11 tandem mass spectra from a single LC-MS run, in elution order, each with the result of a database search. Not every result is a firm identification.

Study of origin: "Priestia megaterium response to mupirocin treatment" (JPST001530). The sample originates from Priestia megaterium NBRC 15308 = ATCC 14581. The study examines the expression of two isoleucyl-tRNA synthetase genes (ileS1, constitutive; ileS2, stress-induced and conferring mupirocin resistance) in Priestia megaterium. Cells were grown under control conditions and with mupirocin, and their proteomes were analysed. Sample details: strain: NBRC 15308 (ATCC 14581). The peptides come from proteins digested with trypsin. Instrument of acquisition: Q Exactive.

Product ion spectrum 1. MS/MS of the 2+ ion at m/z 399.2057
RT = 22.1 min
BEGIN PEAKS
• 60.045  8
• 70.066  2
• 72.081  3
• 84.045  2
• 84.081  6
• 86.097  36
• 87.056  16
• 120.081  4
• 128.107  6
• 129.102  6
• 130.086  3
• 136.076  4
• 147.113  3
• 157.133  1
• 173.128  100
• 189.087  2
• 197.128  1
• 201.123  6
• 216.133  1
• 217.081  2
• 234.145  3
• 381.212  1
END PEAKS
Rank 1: SLSEFSK
Reliability: highly likely
Modifications: none
Explained intensity: 84%
Protein: Beta sliding clamp (dnaN, A0A0B6AHH8)
Neutral mass: 796.397 Da
Order taken from the database: S1-L2, S3-E4
Peak identities:
a(1)	60.045
immonium E-H2O	84.045
immonium K-NH3	84.081
immonium L/I	86.097
immonium F	120.081
y(1)-H2O	129.102
y(1)-NH3	130.086
y(1)	147.113
a(2)	173.128
internal-SE-CO	189.087
b(2)	201.123
y(2)-H2O	216.133
internal-SE	217.081
y(2)	234.145
y(3)	381.212

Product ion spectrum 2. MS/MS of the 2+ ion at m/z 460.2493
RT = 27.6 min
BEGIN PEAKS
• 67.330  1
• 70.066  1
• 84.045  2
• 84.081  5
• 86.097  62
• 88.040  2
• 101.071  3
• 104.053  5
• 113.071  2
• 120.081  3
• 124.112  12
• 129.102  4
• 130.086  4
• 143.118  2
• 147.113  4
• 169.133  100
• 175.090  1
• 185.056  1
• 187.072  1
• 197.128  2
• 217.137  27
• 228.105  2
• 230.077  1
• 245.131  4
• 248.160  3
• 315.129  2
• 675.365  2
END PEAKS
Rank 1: LMADQLTK
Reliability: highly likely
Modifications: none
Explained intensity: 50%
Protein: Negative regulator of genetic competence ClpC/MecB (clpC, A0A0B6AUG9)
Neutral mass: 918.484 Da
Order taken from the database: L1-M2, A3-L6
Peak identities:
immonium Q-NH3	84.045
immonium K-NH3	84.081
immonium L/I	86.097
immonium D	88.040
immonium Q	101.071
immonium M	104.053
y(1)-H2O	129.102
y(1)-NH3	130.086
y(1)	147.113
internal-AD	187.072
a(2)	217.137
b(2)	245.131
y(2)	248.160
internal-ADQ	315.129
y(6)	675.365

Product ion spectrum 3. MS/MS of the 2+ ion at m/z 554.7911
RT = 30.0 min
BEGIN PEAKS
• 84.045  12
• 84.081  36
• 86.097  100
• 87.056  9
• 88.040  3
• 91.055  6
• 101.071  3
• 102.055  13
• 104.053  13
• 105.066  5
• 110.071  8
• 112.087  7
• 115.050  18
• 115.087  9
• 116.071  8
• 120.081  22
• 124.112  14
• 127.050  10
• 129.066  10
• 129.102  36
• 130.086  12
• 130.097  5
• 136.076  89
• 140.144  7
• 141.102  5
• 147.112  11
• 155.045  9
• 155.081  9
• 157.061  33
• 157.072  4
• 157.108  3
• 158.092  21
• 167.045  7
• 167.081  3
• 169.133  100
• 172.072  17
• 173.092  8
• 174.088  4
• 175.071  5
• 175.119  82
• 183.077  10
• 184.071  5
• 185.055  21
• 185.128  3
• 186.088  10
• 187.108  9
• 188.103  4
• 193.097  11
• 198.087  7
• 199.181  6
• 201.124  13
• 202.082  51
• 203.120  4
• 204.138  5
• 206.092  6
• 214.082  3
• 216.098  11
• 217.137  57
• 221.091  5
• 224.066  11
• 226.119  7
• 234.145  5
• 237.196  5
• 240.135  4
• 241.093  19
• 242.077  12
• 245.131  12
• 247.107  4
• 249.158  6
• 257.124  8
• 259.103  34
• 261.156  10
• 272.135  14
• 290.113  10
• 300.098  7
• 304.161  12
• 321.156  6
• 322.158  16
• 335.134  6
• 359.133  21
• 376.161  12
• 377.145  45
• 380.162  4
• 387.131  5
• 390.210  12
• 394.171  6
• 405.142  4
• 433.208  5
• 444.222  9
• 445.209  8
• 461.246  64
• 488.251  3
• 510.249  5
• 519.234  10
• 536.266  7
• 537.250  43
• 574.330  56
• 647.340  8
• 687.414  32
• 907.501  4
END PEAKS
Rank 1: SNGYLIATNR
Reliability: almost certain
Modifications: none
Explained intensity: 41%
Protein: Zinc-ribbon domain-containing protein (BG04_3385, A0A0B6AJZ5)
Neutral mass: 1107.568 Da
Order taken from the database: S1-N2, T8-N9
Peak identities:
immonium L/I	86.097
immonium N	87.056
immonium R-NH3	112.087
immonium Y	136.076
y(1)-H2O	157.108
y(1)-NH3	158.092
a(2)	174.088
y(1)	175.119
b(2)-H2O	184.071
b(2)-NH3	185.055
b(2)	202.082
b(3)-H2O	241.093
b(3)-NH3	242.077
b(3)	259.103
y(2)-NH3	272.135
internal-NGY	335.134
y(3)	390.210
b(4)-NH3	405.142
y(4)-NH3	444.222
y(4)	461.246
y(5)	574.330
y(6)	687.414
y(8)	907.501

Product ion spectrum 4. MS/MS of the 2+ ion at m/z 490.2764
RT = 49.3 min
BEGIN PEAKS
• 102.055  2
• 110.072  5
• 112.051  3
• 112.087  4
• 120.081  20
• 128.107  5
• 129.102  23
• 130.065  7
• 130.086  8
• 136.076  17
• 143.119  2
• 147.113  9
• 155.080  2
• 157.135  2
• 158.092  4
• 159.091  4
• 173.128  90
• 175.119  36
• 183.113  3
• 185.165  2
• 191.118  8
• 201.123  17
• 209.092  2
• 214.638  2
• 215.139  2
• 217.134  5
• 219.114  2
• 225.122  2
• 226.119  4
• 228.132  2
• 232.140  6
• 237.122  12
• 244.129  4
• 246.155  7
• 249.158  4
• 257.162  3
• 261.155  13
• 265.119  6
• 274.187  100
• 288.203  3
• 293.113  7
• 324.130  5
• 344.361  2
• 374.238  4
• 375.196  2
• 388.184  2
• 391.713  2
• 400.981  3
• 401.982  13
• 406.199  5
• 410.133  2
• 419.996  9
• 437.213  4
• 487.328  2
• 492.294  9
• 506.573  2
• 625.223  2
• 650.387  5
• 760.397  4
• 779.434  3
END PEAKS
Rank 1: SLEYLINK
Reliability: almost certain
Modifications: none
Explained intensity: 38%
Protein: RNA polymerase sigma-H factor (sigH, A0A0B6ARB5)
Neutral mass: 978.538 Da
Order taken from the database: S1-L2
Peak identities:
immonium E	102.055
y(1)-H2O	129.102
y(1)-NH3	130.086
immonium Y	136.076
y(1)	147.113
a(2)	173.128
b(2)-H2O	183.113
b(2)	201.123
y(2)-NH3	244.129
y(2)	261.155
y(3)	374.238
internal-LEY-H2O	388.184
internal-LEY	406.199
y(4)	487.328
y(5)	650.387
y(6)	779.434

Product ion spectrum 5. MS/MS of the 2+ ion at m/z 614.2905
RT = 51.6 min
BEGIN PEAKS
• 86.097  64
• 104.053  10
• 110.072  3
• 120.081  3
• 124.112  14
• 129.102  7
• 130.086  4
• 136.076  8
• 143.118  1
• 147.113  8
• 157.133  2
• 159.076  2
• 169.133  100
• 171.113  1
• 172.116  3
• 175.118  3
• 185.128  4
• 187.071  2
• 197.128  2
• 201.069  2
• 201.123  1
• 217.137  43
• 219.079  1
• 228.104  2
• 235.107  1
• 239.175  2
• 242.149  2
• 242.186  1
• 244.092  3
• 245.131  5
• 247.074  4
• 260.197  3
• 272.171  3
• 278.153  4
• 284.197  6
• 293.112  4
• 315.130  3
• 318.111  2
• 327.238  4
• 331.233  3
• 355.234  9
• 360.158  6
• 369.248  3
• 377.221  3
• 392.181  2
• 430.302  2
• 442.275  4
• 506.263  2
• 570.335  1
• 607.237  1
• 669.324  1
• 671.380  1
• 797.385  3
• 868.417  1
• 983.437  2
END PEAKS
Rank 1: IMDAAGYEVMK
Reliability: more likely than not
Other candidates: IMDAGAYEVMK, less likely
Different peptides fit this precursor.
Neutral mass: 1226.566 Da
Peak identities (first sequence):
immonium L/I	86.097
immonium M	104.053
y(1)-H2O	129.102
y(1)-NH3	130.086
immonium Y	136.076
y(1)	147.113
internal-DA-CO	159.076
internal-DA	187.071
a(2)	217.137
internal-MD-CO	219.079
b(2)	245.131
internal-MD	247.074
y(2)	278.153
internal-YE	293.112
internal-DAAG	315.130
internal-MDA	318.111
b(3)	360.158
y(3)	377.221
internal-YEV	392.181
y(4)	506.263
y(5)	669.324
y(7)	797.385
y(8)	868.417

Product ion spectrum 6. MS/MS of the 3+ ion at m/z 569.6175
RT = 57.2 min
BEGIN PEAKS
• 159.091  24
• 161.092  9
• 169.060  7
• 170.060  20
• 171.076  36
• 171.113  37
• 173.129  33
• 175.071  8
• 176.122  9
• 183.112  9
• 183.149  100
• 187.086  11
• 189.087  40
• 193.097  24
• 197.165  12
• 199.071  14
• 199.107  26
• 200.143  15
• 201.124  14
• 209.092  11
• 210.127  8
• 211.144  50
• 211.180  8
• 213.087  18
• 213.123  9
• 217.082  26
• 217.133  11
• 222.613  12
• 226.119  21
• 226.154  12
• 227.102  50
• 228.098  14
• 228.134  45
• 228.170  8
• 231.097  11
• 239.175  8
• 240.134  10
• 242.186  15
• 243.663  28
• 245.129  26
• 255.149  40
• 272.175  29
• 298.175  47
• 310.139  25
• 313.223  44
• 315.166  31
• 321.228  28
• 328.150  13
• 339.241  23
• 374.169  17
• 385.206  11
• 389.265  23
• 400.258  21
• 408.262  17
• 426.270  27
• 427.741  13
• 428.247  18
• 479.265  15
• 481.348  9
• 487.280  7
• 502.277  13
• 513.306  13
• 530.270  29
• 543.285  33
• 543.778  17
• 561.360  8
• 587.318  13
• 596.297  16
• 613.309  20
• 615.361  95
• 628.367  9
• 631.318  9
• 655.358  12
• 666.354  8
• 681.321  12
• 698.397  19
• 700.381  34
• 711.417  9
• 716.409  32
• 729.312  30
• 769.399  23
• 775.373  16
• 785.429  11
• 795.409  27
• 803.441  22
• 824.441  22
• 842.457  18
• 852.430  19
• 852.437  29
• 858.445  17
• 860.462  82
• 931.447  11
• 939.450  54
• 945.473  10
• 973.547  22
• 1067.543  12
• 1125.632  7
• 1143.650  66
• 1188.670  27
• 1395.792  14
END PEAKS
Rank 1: WISEPDKGISDAFNK
Reliability: highly likely
Modifications: none
Explained intensity: 6%
Protein: Glycosyltransferase like 2 family protein (BG04_3425, A0A0B6AY01)
Neutral mass: 1705.831 Da
Order taken from the database: W1-E4, D6-I9, S10-D11, A12-K15
Peak identities:
immonium W	159.091
y(4)(2+)	240.134
a(2)	272.175
y(4)	479.265
y(11)(2+)	596.297
b(5)	613.309
y(6)	681.321

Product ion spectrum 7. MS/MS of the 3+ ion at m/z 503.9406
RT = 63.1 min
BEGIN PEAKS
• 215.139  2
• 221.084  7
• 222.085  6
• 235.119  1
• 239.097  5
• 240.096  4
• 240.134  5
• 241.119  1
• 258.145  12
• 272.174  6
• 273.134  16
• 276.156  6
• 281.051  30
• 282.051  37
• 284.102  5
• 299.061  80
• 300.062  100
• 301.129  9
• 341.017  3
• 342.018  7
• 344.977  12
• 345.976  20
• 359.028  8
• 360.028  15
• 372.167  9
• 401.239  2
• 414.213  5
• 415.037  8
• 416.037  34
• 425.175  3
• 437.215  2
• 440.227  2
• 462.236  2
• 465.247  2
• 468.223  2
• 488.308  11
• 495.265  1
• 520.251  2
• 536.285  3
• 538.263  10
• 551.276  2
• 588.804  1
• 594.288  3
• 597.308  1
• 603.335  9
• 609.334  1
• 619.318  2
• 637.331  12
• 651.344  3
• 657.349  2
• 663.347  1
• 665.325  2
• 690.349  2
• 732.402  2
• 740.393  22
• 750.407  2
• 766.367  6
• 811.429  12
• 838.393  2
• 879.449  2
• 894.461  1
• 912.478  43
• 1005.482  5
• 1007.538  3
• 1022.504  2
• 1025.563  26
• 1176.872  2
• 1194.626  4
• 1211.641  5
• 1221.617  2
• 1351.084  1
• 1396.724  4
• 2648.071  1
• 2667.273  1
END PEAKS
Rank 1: IANWLTAHDLVEK
Reliability: almost certain
Modifications: none
Explained intensity: 27%
Protein: Glycine cleavage system P-family protein (BG04_3710, A0A0B6AFC5)
Neutral mass: 1508.800 Da
Order taken from the database: L10-V11, E12-K13
Peak identities:
y(2)-H2O	258.145
y(2)	276.156
internal-ANW	372.167
internal-NWL	414.213
internal-TAHD	425.175
internal-AHDL	437.215
internal-HDLV	465.247
b(4)-NH3	468.223
y(4)	488.308
y(5)	603.335
y(11)(2+)	663.347
y(12)-NH3(2+)	690.349
y(6)	740.393
y(7)	811.429
y(8)-H2O	894.461
y(8)	912.478
b(9)-NH3	1005.482
b(9)	1022.504
y(9)	1025.563
y(10)-NH3	1194.626
y(10)	1211.641
y(12)	1396.724

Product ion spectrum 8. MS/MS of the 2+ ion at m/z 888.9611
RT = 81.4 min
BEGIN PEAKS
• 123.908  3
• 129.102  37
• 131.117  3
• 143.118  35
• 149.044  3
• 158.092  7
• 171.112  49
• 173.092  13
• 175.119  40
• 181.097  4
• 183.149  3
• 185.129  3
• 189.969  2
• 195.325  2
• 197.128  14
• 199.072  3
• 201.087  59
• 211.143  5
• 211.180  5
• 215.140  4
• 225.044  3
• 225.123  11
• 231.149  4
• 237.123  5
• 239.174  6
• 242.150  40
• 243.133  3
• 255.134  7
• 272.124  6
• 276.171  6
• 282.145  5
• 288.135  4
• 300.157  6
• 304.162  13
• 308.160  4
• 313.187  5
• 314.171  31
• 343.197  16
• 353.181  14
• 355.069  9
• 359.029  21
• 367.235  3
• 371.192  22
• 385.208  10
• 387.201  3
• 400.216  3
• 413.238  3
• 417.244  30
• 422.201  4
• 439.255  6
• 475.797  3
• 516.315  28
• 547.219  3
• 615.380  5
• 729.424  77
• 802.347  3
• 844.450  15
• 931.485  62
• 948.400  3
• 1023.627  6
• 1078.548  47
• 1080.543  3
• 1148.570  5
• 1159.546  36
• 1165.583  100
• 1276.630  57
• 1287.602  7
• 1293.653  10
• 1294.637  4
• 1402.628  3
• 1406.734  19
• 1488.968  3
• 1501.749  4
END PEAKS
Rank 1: AVAELQSFSDNVVLER
Reliability: almost certain
Modifications: none
Explained intensity: 70%
Protein: HEAT repeat family protein (BG04_4288, A0A0B6AZD9)
Neutral mass: 1775.908 Da
Order taken from the database: A1-V2
Peak identities:
a(2)	143.118
y(1)-NH3	158.092
b(2)	171.112
internal-AE-CO	173.092
y(1)	175.119
internal-AE	201.087
internal-EL-CO	215.140
internal-EL-H2O	225.123
b(3)	242.150
internal-EL	243.133
internal-VAE-H2O	282.145
internal-VAE	300.157
y(2)	304.162
internal-NVV	313.187
internal-AEL	314.171
a(4)	343.197
b(4)-H2O	353.181
b(4)	371.192
y(3)-NH3	400.216
internal-VAEL	413.238
y(3)	417.244
y(4)	516.315
y(5)	615.380
y(6)	729.424
y(7)	844.450
y(8)	931.485
y(9)	1078.548
y(10)-NH3	1148.570
y(10)	1165.583
y(11)	1293.653
y(12)	1406.734

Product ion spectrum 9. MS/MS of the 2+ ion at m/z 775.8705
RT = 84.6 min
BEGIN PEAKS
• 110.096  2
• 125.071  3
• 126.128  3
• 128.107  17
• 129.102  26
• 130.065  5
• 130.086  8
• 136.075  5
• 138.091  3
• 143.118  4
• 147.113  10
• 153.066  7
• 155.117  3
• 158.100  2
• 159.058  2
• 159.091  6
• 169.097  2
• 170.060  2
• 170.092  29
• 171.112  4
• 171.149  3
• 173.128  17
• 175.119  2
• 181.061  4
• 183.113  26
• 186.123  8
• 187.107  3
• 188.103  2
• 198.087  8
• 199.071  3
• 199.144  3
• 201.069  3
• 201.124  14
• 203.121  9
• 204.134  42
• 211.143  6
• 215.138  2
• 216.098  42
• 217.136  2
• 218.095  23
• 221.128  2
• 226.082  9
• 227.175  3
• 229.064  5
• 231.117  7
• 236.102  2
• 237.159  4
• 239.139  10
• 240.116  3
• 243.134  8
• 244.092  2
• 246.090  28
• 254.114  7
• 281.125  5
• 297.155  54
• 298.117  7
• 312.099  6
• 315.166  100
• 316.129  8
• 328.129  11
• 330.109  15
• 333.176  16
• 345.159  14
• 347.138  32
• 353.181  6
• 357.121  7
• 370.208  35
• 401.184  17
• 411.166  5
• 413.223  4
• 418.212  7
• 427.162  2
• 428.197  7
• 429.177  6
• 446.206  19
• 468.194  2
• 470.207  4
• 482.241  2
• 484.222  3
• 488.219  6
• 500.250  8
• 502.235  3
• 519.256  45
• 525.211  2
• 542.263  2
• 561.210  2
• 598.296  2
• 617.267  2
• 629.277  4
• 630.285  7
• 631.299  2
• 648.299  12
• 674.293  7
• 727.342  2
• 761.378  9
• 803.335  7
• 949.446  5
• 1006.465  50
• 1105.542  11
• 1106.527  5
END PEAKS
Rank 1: VTNMVGGMLEWEGK
Reliability: almost certain
Modifications: none
Explained intensity: 67%
Protein: Rhodanese-like domain protein (BG04_1837, A0A0B6ASK0)
Neutral mass: 1549.726 Da
Order taken from the database: V1-T2, G7-M8
Peak identities:
y(1)-H2O	129.102
y(1)-NH3	130.086
y(1)	147.113
immonium W	159.091
a(2)	173.128
b(2)-H2O	183.113
y(2)-H2O	186.123
y(2)-NH3	187.107
internal-TN-CO	188.103
internal-TN-H2O	198.087
b(2)	201.124
internal-MV-CO	203.121
y(2)	204.134
internal-LE-CO	215.138
internal-TN	216.098
internal-NM-CO	218.095
internal-MV	231.117
internal-LE	243.134
internal-NM	246.090
b(3)-H2O	297.155
internal-EW-H2O	298.117
b(3)	315.166
internal-EW	316.129
y(3)	333.176
internal-NMV	345.159
internal-TNM	347.138
a(4)	418.212
b(4)-H2O	428.197
b(4)-NH3	429.177
b(4)	446.206
y(4)-NH3	502.235
y(4)	519.256
y(5)-H2O	630.285
y(5)	648.299
y(6)	761.378
y(8)	949.446
y(9)	1006.465
y(10)	1105.542

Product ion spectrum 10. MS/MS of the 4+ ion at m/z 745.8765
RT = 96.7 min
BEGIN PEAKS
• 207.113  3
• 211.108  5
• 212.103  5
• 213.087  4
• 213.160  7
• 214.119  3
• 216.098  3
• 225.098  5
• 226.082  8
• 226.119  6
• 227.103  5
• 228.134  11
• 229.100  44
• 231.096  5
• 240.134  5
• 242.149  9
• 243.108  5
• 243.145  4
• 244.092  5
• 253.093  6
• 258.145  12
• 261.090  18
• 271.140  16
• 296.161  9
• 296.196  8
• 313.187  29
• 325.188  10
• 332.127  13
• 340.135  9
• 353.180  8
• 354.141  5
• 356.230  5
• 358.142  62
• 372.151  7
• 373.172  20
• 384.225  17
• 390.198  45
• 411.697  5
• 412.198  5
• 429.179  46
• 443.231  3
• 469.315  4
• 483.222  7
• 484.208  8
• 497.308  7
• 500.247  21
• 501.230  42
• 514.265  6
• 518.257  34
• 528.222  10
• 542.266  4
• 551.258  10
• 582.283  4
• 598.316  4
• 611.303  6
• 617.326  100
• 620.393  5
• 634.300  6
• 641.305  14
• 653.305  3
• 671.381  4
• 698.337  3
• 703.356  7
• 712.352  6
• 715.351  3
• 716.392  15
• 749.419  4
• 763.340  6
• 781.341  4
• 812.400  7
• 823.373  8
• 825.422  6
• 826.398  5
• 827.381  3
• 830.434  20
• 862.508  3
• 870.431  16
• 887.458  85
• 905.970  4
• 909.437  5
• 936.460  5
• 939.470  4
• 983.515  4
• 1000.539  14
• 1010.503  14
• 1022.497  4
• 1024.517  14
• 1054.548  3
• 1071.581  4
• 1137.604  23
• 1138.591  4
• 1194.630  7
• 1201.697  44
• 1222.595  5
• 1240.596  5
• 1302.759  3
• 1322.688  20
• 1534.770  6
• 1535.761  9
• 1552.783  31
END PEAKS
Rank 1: ALQALFQHDLGQTEPMEAIGNVVQNEK
Reliability: almost certain
Modifications: none
Explained intensity: 76%
Protein: Transcription antitermination protein NusB (nusB, A0A0B6AM20)
Neutral mass: 2979.477 Da
Order taken from the database: A1-Q3, F6-D9, T13-E14, M16-E17, N25-K27
Peak identities:
internal-TE-H2O	213.087
internal-NV	214.119
internal-NE-CO	216.098
internal-HD-CO	225.098
internal-NE-H2O	226.082
internal-EP	227.103
internal-VQ	228.134
internal-PM	229.100
internal-TE	231.096
internal-LQ	242.149
internal-QN	243.108
internal-NE	244.092
internal-HD	253.093
y(2)-H2O	258.145
internal-ME	261.090
internal-GNV	271.140
b(3)-NH3	296.161
b(3)	313.187
internal-MEA	332.127
internal-EPM-H2O	340.135
internal-QNE-H2O	354.141
a(4)	356.230
internal-EPM	358.142
internal-QNE	372.151
y(3)-NH3	373.172
b(4)	384.225
y(3)	390.198
internal-PMEA	429.179
a(5)	469.315
b(5)	497.308
y(4)-H2O	500.247
y(4)-NH3	501.230
y(4)	518.257
internal-FQHD	528.222
internal-PMEAI	542.266
y(5)	617.326
b(13)-H2O(2+)	703.356
y(6)	716.392
b(15)(2+)	825.422
y(7)	830.434
y(8)-NH3	870.431
y(8)	887.458
y(9)-NH3	983.515
y(9)	1000.539
b(9)	1024.517
y(10)-NH3	1054.548
y(10)	1071.581
b(10)	1137.604
b(11)	1194.630
b(12)	1322.688
b(14)-H2O	1534.770
b(14)-NH3	1535.761
b(14)	1552.783

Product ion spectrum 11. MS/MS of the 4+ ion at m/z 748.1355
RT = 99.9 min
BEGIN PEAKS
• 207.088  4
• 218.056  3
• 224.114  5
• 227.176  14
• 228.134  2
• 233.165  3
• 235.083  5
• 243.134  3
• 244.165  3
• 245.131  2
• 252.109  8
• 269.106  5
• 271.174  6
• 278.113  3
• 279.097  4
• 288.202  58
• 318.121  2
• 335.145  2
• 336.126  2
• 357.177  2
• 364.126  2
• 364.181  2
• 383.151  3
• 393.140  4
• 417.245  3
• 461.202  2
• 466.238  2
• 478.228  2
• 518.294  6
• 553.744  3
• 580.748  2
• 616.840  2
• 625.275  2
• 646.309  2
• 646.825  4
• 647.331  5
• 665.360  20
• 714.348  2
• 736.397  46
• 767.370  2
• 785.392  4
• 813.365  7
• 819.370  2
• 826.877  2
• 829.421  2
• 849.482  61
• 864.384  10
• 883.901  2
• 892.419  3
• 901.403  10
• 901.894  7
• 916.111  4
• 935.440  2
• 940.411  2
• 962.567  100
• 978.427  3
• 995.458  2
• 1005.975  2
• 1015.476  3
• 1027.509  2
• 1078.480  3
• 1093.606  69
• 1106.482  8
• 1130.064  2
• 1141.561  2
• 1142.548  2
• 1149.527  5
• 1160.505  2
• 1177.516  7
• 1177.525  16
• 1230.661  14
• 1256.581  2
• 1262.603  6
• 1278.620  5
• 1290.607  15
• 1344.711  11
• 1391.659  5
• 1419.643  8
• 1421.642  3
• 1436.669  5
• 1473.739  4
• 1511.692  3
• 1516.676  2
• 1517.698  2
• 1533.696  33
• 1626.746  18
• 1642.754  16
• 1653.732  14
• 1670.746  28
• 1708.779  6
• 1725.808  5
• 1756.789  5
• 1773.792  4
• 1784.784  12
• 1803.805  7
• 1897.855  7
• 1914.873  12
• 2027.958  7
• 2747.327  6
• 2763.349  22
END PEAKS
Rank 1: IIGGYDLSRDNQALENHMLLAFTELR
Reliability: almost certain
Modifications: none
Explained intensity: 56%
Protein: Probable glycine dehydrogenase (decarboxylating) subunit 1 (gcvPA, A0A0B6AJN5)
Neutral mass: 2988.513 Da
Order taken from the database: G3-Y5, D6-L14, L25-R26
Peak identities:
internal-NH-CO	224.114
b(2)	227.176
internal-IGG	228.134
internal-LE	243.134
internal-ML	245.131
internal-NH	252.109
internal-HM	269.106
y(2)-NH3	271.174
internal-GGY	278.113
internal-YD	279.097
y(2)	288.202
internal-LEN	357.177
internal-NHM	383.151
internal-GGYD	393.140
y(3)	417.245
y(4)	518.294
y(5)	665.360
b(19)(3+)	714.348
y(6)	736.397
y(21)(3+)	829.421
y(7)	849.482
y(8)	962.567
b(18)-NH3(2+)	1005.975
y(9)	1093.606
y(10)	1230.661
b(23)-NH3(2+)	1278.620
y(11)	1344.711
y(12)	1473.739
b(18)	2027.958
y(24)	2763.349